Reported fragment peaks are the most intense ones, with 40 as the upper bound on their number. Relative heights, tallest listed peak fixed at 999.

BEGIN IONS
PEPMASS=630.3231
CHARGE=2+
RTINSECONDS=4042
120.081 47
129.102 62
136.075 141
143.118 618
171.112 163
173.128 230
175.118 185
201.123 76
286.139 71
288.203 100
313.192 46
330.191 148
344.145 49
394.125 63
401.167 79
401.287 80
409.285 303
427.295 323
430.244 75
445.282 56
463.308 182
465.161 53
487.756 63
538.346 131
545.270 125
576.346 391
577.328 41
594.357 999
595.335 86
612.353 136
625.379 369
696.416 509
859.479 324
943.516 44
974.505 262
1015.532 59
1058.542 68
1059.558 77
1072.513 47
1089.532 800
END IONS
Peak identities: 136.075 -> imm Y | 143.118 -> a2 | 171.112 -> b2 | 175.118 -> y1 | 286.139 -> b3 | 288.203 -> y2 | 313.192 -> y5^2+ | 394.125 -> int DDY | 401.167 -> b4 | 401.287 -> y3 | 430.244 -> y7^2+ | 465.161 -> int DDYA | 487.756 -> y8^2+ | 538.346 -> y4 | 545.270 -> y9^2+ | 625.379 -> y5 | 696.416 -> y6 | 859.479 -> y7 | 974.505 -> y8 | 1072.513 -> y9-NH3 | 1089.532 -> y9
Best hit: AVDDYASHLLR
Match confidence: very strong, 99%
Also possible: none
Modifications: none
Formula: C55H86N16O18
Calculated mass: 1258.6306 Da
Explained intensity: 56%
Cleavages seen: 9 of 10
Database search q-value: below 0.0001
Source protein: Uncharacterized protein Rv2411c (Rv2411c, P9WLA9)
Location: 220-230
Protein's organism: Mycobacterium tuberculosis
Residues whose order the peaks leave open: A1-V2

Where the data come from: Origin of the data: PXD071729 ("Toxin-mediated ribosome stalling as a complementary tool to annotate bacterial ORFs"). Sample source (organism): Mycobacterium tuberculosis H37Rv. The proteins underwent trypsin digestion. These spectra were measured on Orbitrap Eclipse.